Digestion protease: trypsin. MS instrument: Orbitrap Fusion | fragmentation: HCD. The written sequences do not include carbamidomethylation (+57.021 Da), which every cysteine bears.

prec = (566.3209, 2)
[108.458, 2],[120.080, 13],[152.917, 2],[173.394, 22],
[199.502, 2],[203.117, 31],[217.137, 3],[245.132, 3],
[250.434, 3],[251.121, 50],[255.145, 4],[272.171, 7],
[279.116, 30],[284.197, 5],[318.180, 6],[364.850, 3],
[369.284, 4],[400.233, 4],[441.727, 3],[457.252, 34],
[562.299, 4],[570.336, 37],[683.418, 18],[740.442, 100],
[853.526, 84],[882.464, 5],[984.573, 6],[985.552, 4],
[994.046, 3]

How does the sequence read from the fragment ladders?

From precursor m/z 566.3209 and charge 2+, the neutral mass comes to 1130.627 Da.

y ladder from the C-terminus, baseline water + proton = 19.018:
y2 272.171: +253.153 = possibly P + R
y3 400.233: +128.062 = Q
y4 457.252: +57.019 = G
y5 570.336: +113.084 = L/I
y6 683.418: +113.082 = L/I
y7 740.442: +57.024 = G
y8 853.526: +113.084 = L/I
y9 984.573: +131.047 = M
Delta (MH+ - last y): 147.06 = F

Reading the b ions from the N-terminus, with a proton (1.007) as the start:
b2 279.116: +278.109 = possibly D + Y, or F + M
b 562.299: +283.183 = unidentified residues

These steps get as far as FMLGLLGQ[253.153], leaving the gaps open. Mass does not tell L from I, so L stands for either.

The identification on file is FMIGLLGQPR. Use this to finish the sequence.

PR accounts for the 253.153 gap (calc. 253.154).
Whole peptide: calculated 1130.627 Da, measured 1130.627.

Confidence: 0.99
Peak identities:
120.080 imm F
217.137 internal MI-CO
245.132 internal MI
251.121 a2
255.145 y2-NH3
272.171 y2
279.116 b2
284.197 internal IGL
400.233 y3
457.252 y4
562.299 b5
570.336 y5
683.418 y6
740.442 y7
853.526 y8
984.573 y9